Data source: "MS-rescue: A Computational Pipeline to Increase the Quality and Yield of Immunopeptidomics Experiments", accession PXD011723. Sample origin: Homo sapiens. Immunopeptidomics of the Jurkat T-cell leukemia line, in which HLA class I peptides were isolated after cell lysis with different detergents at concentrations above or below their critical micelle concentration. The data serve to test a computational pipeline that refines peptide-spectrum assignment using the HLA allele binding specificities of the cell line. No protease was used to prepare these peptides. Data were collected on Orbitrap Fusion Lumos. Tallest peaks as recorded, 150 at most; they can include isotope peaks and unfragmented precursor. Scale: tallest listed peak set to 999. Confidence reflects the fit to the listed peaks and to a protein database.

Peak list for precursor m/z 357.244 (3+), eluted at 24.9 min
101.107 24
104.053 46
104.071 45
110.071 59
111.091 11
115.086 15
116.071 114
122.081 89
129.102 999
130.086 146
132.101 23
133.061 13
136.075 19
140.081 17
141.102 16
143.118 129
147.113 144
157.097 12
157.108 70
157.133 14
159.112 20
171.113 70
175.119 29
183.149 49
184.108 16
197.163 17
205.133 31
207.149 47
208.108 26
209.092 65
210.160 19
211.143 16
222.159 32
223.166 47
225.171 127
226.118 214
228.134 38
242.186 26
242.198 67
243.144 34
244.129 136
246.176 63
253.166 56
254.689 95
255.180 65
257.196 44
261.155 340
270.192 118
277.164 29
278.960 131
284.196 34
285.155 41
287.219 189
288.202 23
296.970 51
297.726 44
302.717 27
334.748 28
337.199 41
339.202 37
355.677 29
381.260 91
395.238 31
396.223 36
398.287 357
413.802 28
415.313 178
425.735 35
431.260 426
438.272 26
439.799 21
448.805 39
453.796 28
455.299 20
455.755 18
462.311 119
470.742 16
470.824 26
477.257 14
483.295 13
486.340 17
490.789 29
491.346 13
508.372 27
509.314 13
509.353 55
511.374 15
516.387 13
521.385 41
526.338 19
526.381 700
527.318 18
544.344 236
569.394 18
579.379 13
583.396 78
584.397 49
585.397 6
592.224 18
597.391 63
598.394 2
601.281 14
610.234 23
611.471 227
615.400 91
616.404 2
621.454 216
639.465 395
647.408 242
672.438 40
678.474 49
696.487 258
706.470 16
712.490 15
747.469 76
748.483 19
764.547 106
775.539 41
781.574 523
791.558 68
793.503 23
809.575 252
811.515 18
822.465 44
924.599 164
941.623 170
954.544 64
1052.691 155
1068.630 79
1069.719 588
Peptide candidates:
  RLKKLGINK: 0.99
Modified residues: none | Theoretical neutral mass: 1068.7131 Da | Explained intensity: 63% | Backbone bonds with an ion: 7 of 8 | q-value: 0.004 | From protein: Monofunctional C1-tetrahydrofolate synthase, mitochondrial (MTHFD1L, Q6UB35) | Residues: 539-547 | Species: Homo sapiens
Fragment assignments: 101.107 is immonium K, 129.102 is y1-H2O, 130.086 is y1-NH3, 143.118 is internal LG-CO, 147.113 is y1, 171.113 is internal LG, 228.134 is internal IN, 242.186 is internal LK, 242.198 is a2, 243.144 is y2-H2O, 244.129 is y2-NH3, 253.166 is b2-NH3, 254.689 is b4-H2O^2+, 255.180 is b4-NH3^2+, 257.196 is internal KK, 261.155 is y2, 270.192 is b2, 284.196 is internal LGI, 285.155 is internal GIN, 381.260 is b3-NH3, 398.287 is b3, 431.260 is y4, 453.796 is b8-NH3^2+, 462.311 is b8^2+, 508.372 is b4-H2O, 509.353 is b4-NH3, 526.381 is b4, 527.318 is y5-NH3, 544.344 is y5, 611.471 is a5, 621.454 is b5-H2O, 639.465 is b5, 672.438 is y6, 678.474 is b6-H2O, 696.487 is b6, 781.574 is a7, 791.558 is b7-H2O, 809.575 is b7, 1069.719 is precursor